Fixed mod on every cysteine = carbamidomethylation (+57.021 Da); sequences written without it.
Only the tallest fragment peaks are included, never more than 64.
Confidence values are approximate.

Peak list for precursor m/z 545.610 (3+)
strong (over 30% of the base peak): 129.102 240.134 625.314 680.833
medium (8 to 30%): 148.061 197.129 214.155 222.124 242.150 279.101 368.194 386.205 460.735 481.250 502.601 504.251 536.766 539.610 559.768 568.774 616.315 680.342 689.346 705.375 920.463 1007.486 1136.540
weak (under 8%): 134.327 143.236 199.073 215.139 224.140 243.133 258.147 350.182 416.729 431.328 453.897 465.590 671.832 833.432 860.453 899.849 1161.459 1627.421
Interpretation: KEQLEAGGGIVYSHF [high, 85%]
Modified residues: none | Elemental formula: C74H111N19O23 | Calculated mass: 1633.8100 Da | Intensity explained: 54% | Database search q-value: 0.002 | Organism: Trichoplusia ni | Peptide ends: one end was not made by the enzyme
What each peak is:
214.155 → internal QL-CO
215.139 → internal LE-CO
240.134 → b2-H2O
242.150 → internal QL
243.133 → internal LE
258.147 → b2
350.182 → b6²⁺
368.194 → b3-H2O
386.205 → b3
504.251 → y10²⁺
539.610 → p-H2O³⁺
559.768 → y11-H2O²⁺
568.774 → y11²⁺
616.315 → y12-H2O²⁺
625.314 → y12²⁺
680.342 → y13-H2O²⁺
680.833 → y13-NH3²⁺
689.346 → y13²⁺
1007.486 → y10
1136.540 → y11

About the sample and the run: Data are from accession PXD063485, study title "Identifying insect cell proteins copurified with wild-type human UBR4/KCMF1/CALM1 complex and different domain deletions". The specimen is from Trichoplusia ni. Experimental condition: strain: High Five cells; material: purified recombinant human UBR4/KCMF1/CALM1 complex with copurified insect proteins; extract: HisTrap affinity and size-exclusion purification. The digesting enzyme was Asp-N. The mass spectrometer used was Orbitrap Exploris 480, with HCD as the fragmentation method.